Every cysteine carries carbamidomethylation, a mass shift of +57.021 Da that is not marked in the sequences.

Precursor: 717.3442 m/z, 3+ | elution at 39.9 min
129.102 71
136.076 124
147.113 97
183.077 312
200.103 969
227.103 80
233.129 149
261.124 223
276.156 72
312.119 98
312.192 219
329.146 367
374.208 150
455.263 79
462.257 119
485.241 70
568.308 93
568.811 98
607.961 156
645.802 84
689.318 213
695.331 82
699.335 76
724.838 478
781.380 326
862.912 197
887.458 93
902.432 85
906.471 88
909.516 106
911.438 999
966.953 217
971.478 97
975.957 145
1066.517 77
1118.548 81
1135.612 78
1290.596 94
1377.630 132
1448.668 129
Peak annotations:
ion	m/z
y1 +K	147.113
y2 +E	276.156
y4 +SV	462.257
y9	971.478
y10 +F	1118.548
y12 +GD	1290.596
y12²⁺	645.802
y13 +S	1377.630
y13²⁺	689.318
y14 +A	1448.668
y14²⁺	724.838
y15²⁺ +L	781.380
y16²⁺ +Y	862.912
y17²⁺ +P	911.438
y17³⁺	607.961
y18²⁺ +E	975.957
b2 +AQ	200.103
b3 +E	329.146
y1-H2O	129.102
y17-H2O²⁺	902.432
y18-H2O²⁺	966.953
b2-NH3	183.077
b3-NH3	312.119
internal EP	227.103
internal PY-CO	233.129
internal PY	261.124
internal PYL	374.208
imm(Y)	136.076
Candidate: AQEPYLASGDFGHTVDSVEK, probability 0.99
PTMs: none
Elemental formula: C94H140N24O34
Calculated monoisotopic mass: 2148.9964 Da
Precursor error: +6.7 ppm
Backbone bonds with an ion: 12 of 19
From protein: Spectrin beta chain, erythrocytic (SPTB, P11277)
Species: Homo sapiens
Measured neutral mass: 2149.011 Da

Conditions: The sample originates from Homo sapiens. Experimental condition: clinical group: histologically normal; time: adult; material: lung; extract: basic reversed-phase peptide fractionation; method: basic reversed-phase fractionation, LTQ Orbitrap Velos; fraction: 18. The data were collected using HCD fragmentation.